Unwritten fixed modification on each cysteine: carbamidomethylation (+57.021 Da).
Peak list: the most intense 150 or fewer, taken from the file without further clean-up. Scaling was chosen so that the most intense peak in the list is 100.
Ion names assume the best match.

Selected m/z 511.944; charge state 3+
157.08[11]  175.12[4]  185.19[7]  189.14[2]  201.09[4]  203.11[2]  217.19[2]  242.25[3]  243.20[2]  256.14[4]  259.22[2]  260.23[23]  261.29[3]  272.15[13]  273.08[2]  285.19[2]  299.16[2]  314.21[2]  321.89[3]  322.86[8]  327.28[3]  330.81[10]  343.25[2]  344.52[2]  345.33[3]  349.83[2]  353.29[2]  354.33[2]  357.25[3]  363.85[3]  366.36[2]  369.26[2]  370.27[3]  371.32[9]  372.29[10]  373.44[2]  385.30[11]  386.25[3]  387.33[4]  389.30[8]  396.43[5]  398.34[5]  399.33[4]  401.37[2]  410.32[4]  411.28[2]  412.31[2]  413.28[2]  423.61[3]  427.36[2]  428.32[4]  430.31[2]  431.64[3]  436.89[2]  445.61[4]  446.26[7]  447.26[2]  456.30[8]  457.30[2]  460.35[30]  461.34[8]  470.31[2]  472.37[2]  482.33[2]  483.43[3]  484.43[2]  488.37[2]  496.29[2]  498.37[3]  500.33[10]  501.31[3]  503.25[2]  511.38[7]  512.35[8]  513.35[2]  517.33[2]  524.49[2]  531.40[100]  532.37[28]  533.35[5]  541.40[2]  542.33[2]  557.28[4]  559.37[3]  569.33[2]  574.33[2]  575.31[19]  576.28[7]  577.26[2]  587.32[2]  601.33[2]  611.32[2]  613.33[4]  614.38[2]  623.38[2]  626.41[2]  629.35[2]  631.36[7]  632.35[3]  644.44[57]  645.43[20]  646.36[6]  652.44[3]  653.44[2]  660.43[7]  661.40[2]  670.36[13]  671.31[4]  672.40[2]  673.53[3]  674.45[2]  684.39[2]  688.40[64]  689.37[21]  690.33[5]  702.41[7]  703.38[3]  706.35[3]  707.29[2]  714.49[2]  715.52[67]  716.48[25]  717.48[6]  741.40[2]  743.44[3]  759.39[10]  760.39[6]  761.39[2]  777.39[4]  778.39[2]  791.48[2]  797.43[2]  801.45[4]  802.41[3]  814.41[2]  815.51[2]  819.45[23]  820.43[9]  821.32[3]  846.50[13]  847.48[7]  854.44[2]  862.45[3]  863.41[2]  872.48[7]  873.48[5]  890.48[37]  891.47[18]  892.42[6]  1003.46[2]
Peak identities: 260.23 y2, 389.30 y3, 460.35 y4, 531.40 y5, 644.44 y6, 715.52 y7, 846.50 y8, 446.26 b4, 575.31 b5, 688.40 b6, 819.45 b7, 890.48 b8, 371.32 y3-H2O, 372.29 y3-NH3, 557.28 b5-H2O, 670.36 b6-H2O, 373.44 y3-NH3 M+1, 447.26 b4 M+1, 461.34 y4 M+1, 532.37 y5 M+1, 576.28 b5 M+1, 645.43 y6 M+1, 671.31 b6-H2O M+1, 689.37 b6 M+1, 716.48 y7 M+1, 820.43 b7 M+1, 847.48 y8 M+1, 891.47 b8 M+1
Candidate: STKEELMAIAAELK (confidence 0.99)
Mods: none
Chemical formula: C66H116N16O23S
Matched intensity: 61%
Backbone bonds with an ion: 9 of 13

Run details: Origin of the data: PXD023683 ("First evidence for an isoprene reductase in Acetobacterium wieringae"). Conditions of this sample: organism: enrichment culture (Acetobacterium wieringae and Comamonas sp.); material: cells; medium: H2/bicarbonate minimal medium; treatment: isoprene; time: 10 days. Protease for the digest: trypsin. MS2 spectra: HCD, acquired on Orbitrap Fusion Lumos. The fragment scans are low resolution (about ±0.5 m/z).